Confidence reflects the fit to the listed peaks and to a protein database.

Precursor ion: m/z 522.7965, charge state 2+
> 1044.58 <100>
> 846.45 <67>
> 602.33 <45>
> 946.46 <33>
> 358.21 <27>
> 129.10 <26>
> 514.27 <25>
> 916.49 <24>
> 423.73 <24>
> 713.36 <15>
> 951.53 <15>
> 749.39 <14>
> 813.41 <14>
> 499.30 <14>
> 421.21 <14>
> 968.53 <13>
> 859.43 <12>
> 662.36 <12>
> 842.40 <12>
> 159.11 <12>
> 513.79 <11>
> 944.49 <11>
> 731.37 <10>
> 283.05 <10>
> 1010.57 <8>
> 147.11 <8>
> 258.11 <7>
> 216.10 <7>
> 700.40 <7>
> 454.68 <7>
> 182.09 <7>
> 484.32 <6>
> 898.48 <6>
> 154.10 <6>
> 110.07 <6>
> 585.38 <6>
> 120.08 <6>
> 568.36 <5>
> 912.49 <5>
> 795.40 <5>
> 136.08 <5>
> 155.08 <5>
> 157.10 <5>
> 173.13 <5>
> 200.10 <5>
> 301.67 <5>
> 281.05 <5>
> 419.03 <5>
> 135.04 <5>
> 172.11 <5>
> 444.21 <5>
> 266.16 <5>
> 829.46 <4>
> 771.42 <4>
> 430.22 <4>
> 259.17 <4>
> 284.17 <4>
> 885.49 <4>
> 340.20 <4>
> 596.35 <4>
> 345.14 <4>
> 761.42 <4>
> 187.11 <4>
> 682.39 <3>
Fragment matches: 147.11 is y1 | 284.17 is y2 | 682.39 is y6 | 829.46 is y7 | 916.49 is y8 | 662.36 is b6 | 761.42 is b7 | 898.48 is b8 | 129.10 is y1-H2O | 266.16 is y2-H2O | 513.79 is p-H2O++ | 1044.58 is p | 110.07 is Imm-H | 120.08 is Imm-F
ID: KSFGELVHK (prob. 90%)
Modified residues: none
Elemental formula: C48H77N13O13
Matched intensity: 28%
Cleavages seen: 6 of 8
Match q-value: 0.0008
Protein's organism: Homo sapiens
Neutral mass: 1043.578 Da
Probable second peptide in the scan: VSQEPFPNK/2 at m/z 523.27, with 187.11 is b2 | 358.21 is y3 | 444.21 is b4 | 602.33 is y5 | 731.37 is y6 | 859.43 is y7 | 946.46 is y8

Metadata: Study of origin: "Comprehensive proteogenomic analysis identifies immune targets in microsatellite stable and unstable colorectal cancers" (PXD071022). Sample species: Homo sapiens. Conditions of this sample: material: primary tumor tissue (colon); clinical group: colorectal adenocarcinoma; extract: HLA class I peptides (W6/32 immunoprecipitation). Undigested sample; no protease applied. Instrument: Orbitrap Ascend.